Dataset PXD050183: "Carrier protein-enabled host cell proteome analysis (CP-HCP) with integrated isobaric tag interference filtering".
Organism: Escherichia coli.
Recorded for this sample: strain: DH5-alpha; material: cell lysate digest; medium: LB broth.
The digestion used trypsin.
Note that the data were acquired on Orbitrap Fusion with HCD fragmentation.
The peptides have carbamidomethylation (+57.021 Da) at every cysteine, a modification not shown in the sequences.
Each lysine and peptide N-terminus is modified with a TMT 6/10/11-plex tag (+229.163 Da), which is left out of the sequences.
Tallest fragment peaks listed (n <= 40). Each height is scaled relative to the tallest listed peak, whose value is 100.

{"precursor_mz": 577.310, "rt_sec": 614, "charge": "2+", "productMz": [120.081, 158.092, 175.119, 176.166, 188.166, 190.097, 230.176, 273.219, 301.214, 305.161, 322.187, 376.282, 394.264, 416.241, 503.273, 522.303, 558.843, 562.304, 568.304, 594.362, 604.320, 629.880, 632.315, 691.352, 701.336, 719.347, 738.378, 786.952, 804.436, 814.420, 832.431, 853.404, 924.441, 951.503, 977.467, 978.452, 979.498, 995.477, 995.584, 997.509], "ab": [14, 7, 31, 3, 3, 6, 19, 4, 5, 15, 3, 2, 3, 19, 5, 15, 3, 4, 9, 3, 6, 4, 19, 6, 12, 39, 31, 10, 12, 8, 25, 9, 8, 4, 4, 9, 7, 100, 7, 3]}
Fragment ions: 719.347 (b(5)), 175.119 (y(1)), 738.378 (y(6)), 832.431 (b(6)), 632.315 (b(4)), 416.241 (b(2)), 522.303 (y(4)), 305.161 (y(2)-NH3), 120.081 (immonium F), 701.336 (b(5)-H2O), 804.436 (a(6)), 568.304 (parent-H2O++), 853.404 (y(7)), 814.420 (b(6)-H2O), 158.092 (y(1)-NH3), 979.498 (b(7)), 604.320 (a(4)), 691.352 (a(5)), 503.273 (b(3)), 951.503 (a(7)), 322.187 (y(2))
Assignment: ADSESLFR
How sure: high, 99%
Mods: only the fixed ones
Calculated monoisotopic mass: 1152.5978 Da
Matched intensity: 59%
Bonds covered: 7 of 7
Neutral mass: 1152.605 Da